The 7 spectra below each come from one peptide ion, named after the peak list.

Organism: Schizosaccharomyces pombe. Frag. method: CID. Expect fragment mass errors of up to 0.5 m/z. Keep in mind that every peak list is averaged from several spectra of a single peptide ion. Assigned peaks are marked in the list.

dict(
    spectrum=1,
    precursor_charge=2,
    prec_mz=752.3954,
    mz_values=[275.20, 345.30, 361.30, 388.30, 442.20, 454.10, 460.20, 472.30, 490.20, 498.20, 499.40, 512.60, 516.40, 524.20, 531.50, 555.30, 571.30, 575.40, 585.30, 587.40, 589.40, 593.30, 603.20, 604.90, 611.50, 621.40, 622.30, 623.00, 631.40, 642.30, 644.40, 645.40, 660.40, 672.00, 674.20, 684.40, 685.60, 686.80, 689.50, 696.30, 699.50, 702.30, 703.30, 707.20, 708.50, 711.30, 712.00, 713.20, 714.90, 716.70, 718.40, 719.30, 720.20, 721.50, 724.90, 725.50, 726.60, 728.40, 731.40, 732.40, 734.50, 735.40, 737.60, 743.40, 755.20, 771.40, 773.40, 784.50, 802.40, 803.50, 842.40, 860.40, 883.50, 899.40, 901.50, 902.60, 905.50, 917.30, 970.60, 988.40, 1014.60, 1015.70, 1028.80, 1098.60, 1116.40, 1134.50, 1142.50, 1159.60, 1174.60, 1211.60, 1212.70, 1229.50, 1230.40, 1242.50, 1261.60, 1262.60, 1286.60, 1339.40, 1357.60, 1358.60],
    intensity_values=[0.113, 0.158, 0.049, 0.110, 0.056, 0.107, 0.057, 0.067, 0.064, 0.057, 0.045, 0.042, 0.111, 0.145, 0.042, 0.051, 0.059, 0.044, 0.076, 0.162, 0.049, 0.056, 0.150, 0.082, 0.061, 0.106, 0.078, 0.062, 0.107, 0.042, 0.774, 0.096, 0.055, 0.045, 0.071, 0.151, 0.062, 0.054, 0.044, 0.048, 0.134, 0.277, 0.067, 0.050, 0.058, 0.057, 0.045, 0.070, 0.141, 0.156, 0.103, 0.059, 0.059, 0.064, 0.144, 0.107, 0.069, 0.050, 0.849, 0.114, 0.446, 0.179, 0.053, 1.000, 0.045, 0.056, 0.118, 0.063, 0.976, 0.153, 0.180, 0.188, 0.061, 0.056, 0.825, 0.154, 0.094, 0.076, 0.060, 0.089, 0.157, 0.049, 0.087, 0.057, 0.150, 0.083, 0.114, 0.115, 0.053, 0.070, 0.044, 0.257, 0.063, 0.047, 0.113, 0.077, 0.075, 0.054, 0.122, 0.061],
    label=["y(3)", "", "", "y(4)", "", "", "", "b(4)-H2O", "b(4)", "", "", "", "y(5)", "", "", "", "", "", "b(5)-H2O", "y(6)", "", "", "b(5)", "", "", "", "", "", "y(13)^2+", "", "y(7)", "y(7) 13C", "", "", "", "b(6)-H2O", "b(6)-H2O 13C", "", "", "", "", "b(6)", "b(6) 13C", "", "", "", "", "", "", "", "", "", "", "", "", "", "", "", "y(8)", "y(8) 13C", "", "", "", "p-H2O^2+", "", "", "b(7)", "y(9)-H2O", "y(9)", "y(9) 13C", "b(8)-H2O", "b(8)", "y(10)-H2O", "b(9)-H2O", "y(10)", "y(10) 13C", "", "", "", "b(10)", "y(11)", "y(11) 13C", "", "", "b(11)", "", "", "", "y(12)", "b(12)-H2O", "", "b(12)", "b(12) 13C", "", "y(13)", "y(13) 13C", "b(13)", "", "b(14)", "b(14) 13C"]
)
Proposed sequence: LESC(+57.02)IVASGAQIGAK
Est. probability: 99%
Modifications: carbamidomethylation on C4

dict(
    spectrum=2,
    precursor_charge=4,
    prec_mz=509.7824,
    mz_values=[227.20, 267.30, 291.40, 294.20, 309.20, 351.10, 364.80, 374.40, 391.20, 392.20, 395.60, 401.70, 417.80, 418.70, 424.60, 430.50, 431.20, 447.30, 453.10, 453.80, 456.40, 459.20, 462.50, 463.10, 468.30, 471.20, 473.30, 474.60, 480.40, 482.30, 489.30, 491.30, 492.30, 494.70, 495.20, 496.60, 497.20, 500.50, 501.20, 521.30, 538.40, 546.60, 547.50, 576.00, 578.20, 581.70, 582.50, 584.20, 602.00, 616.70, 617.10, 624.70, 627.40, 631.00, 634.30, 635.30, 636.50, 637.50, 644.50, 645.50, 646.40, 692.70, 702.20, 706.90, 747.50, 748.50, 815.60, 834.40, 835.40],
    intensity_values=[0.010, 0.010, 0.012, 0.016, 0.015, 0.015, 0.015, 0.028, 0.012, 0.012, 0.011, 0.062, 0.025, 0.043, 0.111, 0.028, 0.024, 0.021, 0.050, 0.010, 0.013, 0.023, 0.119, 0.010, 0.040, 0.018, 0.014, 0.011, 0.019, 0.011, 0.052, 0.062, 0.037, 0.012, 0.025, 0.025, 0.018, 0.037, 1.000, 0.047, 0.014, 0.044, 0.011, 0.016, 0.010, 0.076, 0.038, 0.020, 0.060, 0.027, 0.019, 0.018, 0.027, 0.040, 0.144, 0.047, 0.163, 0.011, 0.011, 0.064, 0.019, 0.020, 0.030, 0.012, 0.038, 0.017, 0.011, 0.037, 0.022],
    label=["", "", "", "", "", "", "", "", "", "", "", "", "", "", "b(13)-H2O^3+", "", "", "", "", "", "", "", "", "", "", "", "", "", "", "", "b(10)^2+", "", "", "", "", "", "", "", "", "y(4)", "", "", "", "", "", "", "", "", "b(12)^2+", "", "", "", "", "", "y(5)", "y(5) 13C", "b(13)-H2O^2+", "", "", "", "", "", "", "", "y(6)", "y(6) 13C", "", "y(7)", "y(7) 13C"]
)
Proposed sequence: LGVAHHGGFTPQSILNLFK
Est. probability: 99%
Modifications: none

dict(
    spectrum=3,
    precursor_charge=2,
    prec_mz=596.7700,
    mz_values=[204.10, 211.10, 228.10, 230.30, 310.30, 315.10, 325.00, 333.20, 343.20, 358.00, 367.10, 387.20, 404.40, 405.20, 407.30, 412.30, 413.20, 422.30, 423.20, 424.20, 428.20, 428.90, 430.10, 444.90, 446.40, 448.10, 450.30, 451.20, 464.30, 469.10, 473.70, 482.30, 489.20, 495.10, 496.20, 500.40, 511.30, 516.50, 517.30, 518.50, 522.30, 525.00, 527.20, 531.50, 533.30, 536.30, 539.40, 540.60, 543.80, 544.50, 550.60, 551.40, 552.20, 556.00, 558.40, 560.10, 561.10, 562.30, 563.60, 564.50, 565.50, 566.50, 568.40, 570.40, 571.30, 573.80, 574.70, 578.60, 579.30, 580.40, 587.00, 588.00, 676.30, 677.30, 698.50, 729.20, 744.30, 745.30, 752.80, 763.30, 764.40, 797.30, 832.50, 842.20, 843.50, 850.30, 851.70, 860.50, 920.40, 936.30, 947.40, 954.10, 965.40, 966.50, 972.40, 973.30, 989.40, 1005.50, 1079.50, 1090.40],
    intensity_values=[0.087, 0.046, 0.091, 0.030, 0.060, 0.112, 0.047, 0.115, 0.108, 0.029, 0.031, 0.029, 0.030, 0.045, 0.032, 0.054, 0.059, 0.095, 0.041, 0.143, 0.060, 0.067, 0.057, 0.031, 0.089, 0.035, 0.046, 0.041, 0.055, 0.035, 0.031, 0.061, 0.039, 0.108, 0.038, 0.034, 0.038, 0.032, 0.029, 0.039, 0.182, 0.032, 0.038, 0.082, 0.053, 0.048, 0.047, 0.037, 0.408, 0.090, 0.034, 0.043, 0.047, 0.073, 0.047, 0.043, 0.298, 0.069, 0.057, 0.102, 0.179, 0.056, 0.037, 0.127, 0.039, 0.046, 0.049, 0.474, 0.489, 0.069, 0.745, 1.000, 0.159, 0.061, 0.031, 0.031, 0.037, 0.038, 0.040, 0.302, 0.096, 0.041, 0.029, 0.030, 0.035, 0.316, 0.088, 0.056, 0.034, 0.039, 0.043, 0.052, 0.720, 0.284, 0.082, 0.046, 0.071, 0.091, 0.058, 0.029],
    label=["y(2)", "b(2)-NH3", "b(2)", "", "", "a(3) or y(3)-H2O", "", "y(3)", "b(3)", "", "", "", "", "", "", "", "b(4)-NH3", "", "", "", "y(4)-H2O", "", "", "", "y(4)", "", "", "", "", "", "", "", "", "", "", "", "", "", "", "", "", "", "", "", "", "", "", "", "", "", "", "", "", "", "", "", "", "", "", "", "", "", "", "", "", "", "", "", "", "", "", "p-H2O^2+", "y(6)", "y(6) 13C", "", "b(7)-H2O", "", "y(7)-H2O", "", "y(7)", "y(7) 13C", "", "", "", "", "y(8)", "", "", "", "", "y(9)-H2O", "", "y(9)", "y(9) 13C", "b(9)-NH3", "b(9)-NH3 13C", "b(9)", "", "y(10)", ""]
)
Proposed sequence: LNDSSDDIEGK
Est. probability: 99%
Modifications: none

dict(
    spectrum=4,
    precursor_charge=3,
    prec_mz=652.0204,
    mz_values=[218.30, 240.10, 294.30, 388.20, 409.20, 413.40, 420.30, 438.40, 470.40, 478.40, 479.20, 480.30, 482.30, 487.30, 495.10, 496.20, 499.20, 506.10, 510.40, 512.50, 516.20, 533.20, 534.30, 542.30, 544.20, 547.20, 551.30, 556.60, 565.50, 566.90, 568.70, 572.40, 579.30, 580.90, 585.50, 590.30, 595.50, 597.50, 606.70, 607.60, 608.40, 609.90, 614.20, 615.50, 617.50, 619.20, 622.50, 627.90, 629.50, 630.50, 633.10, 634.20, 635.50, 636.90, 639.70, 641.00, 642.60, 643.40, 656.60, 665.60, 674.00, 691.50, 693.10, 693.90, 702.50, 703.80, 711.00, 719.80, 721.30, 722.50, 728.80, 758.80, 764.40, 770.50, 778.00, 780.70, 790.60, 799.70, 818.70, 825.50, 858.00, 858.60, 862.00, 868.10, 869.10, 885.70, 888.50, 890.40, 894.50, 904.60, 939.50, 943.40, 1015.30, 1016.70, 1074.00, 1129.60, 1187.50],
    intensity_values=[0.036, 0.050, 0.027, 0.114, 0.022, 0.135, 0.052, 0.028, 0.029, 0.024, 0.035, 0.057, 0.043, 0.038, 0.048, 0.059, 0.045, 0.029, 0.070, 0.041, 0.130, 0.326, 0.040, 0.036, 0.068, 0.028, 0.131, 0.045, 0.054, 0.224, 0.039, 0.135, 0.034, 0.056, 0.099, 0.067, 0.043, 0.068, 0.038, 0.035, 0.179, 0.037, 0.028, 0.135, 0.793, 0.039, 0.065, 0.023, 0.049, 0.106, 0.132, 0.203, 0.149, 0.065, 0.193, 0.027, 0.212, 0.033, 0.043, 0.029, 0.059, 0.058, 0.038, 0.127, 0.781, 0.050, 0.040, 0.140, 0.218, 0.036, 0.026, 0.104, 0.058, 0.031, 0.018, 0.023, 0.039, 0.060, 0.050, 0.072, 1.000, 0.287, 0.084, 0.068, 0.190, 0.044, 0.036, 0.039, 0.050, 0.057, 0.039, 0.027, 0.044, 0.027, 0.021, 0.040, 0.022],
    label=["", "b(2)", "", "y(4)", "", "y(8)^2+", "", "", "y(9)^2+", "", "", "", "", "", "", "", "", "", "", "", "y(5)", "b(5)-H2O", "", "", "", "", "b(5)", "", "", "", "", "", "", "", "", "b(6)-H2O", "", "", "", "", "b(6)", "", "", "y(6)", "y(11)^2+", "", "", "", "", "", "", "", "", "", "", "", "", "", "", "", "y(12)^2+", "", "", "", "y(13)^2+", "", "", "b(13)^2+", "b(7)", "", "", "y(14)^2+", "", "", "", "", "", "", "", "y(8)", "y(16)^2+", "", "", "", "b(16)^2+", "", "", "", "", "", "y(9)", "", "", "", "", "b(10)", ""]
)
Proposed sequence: Q(-17.03)QPTLGIFM(+15.99)NPLVQGIAK
Est. probability: 99%
Modifications: cyclisation to pyroglutamate on Q1 and oxidation on M9

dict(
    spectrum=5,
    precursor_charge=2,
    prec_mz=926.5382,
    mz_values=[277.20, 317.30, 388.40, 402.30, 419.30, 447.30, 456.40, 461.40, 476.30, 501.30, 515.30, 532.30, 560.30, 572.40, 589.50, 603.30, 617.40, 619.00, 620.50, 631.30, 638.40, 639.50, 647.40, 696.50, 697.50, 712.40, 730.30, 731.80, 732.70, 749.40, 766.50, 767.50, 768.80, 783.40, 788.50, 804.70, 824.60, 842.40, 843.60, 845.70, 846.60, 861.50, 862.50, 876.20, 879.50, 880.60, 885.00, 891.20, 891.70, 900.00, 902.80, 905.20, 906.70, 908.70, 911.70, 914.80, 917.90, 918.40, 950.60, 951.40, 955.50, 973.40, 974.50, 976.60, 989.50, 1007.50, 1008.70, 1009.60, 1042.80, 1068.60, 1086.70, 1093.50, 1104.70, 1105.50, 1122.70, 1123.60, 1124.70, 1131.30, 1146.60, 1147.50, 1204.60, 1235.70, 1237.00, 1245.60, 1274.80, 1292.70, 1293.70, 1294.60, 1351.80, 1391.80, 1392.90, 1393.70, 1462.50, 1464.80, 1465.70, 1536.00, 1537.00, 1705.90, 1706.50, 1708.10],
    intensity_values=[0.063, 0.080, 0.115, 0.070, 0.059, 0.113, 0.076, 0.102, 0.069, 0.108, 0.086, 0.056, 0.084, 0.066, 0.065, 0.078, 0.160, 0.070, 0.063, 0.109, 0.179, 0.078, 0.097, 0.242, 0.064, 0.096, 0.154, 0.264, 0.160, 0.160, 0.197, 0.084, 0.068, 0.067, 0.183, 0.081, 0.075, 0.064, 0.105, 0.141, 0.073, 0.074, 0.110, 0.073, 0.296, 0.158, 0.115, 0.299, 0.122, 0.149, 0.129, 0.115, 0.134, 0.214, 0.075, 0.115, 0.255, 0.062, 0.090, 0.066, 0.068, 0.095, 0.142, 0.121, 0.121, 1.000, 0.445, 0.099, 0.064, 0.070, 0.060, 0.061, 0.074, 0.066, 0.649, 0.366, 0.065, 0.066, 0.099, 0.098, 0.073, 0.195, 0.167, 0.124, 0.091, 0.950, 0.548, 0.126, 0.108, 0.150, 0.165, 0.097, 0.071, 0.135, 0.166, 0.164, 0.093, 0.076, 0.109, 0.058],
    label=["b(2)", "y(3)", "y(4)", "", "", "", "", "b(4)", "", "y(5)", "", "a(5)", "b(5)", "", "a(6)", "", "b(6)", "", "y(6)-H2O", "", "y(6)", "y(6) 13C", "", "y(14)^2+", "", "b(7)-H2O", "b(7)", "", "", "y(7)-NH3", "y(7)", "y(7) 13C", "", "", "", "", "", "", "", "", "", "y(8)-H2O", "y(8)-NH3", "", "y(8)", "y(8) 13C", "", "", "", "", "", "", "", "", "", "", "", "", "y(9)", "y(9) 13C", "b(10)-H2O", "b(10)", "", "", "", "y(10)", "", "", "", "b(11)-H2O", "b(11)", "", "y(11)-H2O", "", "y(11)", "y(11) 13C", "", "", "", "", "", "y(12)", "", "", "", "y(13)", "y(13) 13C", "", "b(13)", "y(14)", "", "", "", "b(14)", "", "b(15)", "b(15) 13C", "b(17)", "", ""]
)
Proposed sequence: LYIAVGIDGAIQHLAGIK
Est. probability: 99%
Modifications: none

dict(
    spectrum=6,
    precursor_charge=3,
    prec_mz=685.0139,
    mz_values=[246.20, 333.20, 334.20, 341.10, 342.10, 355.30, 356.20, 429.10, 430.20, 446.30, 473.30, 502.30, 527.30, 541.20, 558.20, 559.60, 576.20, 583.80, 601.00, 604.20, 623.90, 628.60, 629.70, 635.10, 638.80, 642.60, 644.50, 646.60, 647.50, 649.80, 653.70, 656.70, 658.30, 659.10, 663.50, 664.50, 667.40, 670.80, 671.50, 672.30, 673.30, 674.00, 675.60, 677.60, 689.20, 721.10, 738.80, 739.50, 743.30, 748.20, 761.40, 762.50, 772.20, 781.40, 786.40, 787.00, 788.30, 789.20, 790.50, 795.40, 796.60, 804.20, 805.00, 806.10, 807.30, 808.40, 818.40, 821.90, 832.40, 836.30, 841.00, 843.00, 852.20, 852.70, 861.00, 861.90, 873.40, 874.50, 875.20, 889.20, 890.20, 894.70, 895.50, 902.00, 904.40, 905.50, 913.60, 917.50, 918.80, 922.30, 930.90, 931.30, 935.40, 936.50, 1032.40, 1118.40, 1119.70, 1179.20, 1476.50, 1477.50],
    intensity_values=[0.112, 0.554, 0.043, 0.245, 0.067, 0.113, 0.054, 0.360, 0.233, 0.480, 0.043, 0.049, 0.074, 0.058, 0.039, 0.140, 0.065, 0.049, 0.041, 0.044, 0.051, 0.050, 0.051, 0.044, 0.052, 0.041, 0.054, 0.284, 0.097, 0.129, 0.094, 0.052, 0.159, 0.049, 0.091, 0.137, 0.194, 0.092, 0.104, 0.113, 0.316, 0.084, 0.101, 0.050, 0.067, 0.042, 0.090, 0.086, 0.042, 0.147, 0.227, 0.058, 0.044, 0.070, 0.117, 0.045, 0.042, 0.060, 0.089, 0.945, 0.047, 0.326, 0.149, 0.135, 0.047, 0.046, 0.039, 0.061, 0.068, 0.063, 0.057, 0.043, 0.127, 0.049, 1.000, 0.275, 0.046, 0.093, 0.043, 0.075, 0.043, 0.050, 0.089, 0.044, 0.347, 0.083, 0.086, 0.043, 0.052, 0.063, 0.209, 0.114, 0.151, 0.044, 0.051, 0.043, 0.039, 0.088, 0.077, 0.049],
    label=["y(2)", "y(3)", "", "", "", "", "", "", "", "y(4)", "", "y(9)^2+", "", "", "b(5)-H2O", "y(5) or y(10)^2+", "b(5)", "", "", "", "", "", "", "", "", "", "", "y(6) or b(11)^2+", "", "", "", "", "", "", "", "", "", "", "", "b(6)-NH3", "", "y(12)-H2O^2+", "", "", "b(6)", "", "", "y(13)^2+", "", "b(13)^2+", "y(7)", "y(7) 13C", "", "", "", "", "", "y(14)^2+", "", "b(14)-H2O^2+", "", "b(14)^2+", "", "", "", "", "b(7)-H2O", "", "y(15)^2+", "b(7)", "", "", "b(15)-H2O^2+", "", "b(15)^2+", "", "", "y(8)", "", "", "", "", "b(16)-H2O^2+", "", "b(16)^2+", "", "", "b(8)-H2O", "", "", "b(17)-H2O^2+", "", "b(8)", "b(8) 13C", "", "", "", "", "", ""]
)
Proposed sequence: QTC(+57.02)SVIFVDEIDSILSAR
Est. probability: 99%
Modifications: carbamidomethylation on C3

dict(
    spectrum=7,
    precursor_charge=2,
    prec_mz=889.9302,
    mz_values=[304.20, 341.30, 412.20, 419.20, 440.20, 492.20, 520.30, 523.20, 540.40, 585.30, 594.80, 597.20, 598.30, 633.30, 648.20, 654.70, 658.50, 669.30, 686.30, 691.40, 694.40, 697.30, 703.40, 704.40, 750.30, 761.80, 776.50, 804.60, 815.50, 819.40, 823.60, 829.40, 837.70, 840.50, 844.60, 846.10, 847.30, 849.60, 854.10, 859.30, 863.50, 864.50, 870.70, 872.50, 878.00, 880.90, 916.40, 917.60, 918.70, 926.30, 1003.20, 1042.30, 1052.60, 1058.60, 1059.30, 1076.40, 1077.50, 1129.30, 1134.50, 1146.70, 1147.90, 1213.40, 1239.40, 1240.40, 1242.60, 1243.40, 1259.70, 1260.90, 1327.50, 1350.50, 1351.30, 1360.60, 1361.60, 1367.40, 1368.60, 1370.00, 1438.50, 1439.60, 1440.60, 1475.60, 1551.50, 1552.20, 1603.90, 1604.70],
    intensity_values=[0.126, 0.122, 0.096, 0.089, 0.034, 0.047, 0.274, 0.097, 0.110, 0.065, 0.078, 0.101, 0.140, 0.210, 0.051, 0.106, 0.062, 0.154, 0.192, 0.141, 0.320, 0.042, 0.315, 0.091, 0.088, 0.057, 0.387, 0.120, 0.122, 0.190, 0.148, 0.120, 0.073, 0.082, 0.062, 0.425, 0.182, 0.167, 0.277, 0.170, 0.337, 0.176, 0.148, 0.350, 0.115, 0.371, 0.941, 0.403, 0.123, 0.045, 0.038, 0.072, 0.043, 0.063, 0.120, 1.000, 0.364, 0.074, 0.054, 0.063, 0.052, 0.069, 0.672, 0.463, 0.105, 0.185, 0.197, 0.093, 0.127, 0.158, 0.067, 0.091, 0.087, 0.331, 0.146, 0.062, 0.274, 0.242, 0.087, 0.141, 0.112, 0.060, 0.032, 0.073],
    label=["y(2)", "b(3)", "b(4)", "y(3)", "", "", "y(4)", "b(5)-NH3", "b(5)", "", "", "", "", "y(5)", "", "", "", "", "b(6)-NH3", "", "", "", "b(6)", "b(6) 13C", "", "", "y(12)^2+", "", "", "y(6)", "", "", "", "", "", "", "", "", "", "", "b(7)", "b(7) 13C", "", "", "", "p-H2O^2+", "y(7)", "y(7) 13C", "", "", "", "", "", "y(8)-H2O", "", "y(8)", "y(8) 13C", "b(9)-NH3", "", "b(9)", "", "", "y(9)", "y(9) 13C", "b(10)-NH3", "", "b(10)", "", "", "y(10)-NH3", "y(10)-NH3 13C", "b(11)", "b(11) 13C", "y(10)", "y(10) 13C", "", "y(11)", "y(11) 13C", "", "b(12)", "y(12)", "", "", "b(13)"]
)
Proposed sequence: NILAQYC(+57.02)PWLTDER
Est. probability: 99%
Modifications: carbamidomethylation on C7